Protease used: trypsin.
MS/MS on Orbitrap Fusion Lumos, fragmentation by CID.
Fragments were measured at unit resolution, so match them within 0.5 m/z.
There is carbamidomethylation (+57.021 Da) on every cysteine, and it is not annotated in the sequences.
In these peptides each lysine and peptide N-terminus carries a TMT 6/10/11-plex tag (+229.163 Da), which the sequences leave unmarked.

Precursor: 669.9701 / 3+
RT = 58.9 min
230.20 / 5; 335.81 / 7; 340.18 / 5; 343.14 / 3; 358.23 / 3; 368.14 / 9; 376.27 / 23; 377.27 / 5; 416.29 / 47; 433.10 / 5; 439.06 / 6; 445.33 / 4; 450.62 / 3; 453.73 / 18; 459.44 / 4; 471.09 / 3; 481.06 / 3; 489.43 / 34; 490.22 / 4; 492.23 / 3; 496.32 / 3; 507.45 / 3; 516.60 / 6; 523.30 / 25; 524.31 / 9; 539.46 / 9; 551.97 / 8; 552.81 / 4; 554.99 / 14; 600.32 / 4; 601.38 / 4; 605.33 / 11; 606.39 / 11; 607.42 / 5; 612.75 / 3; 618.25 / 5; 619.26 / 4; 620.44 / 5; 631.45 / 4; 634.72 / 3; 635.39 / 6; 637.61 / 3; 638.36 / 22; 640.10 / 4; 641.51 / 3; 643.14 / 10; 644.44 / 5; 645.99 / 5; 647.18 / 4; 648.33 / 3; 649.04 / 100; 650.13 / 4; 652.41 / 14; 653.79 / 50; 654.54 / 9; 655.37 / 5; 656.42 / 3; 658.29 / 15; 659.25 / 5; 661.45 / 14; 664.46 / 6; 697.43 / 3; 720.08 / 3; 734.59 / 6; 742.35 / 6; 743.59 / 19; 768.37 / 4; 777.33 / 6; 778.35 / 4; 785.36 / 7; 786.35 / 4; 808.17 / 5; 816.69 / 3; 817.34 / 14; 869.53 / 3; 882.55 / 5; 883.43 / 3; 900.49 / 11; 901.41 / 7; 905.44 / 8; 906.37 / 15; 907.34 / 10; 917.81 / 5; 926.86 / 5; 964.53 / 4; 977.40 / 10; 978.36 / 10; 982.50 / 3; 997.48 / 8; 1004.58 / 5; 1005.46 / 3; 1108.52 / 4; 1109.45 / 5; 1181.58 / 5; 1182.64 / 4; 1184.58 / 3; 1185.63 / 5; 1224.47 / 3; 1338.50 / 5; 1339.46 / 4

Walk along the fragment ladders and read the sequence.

Precursor at m/z 669.9701 and 3+, hence neutral mass 2006.888 Da.

The y-ion series, read from the C-terminus, with a start of 19.018 (water plus a proton):
y1 376.27: +357.25 = K(+229.16)
y2 523.30: +147.03 = a gap consistent with F, or M(+15.99)
y4 785.36: +262.06 = a mass that would fit D + F, or D + M(+15.99), or M + M, or V + Y
y5 900.49: +115.13 = D
Intact peptide (MH+) less the final y ion: 1107.41 = an open gap

For the b series, read from the N-terminus and start from a proton (1.007):
b? 777.33: +776.32 = an open gap
b? 906.37: +129.04 = E
b? 977.40: +71.03 = A
b? 1108.52: +131.12 = M
b? 1338.50: +229.98 = a mass that would fit D + D, or E + T, or M + V
Spacing between the final b ion and MH+ minus water: 651.39 = an open gap

Joining the ladders at b 1338.50 and y 785.36: 114.96 = D
Joining the ladders at b 1338.50 and y 523.30: 147.10 = F

Putting the steps together: [776.32 Da]EAMDDF[147.03 Da]K. This is not a full sequence.

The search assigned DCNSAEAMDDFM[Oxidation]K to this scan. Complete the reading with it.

776.32 = [TMT6plex]-DC[Carbamidomethyl]NSA (calculated 776.333)
147.03 = M[Oxidation] (calculated 147.035)
Peptide mass: 2006.879 Da (calculated).

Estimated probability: 0.99
Explained peaks:
m/z 358.23: y1-18
m/z 376.27: y1
m/z 377.27: y1 isotope
m/z 453.73: b6^2
m/z 489.43: b7^2
m/z 523.30: y2
m/z 524.31: y2 isotope
m/z 551.97: y7^2
m/z 554.99: b8^2
m/z 743.59: b11^2 or y11-18^2
m/z 768.37: y4-17
m/z 777.33: b5
m/z 778.35: b5 isotope
m/z 785.36: y4
m/z 786.35: y4 isotope
m/z 900.49: y5
m/z 901.41: y5 isotope
m/z 906.37: b6
m/z 907.34: b6 isotope
m/z 977.40: b7
m/z 1108.52: b8
m/z 1338.50: b10
m/z 1339.46: b10 isotope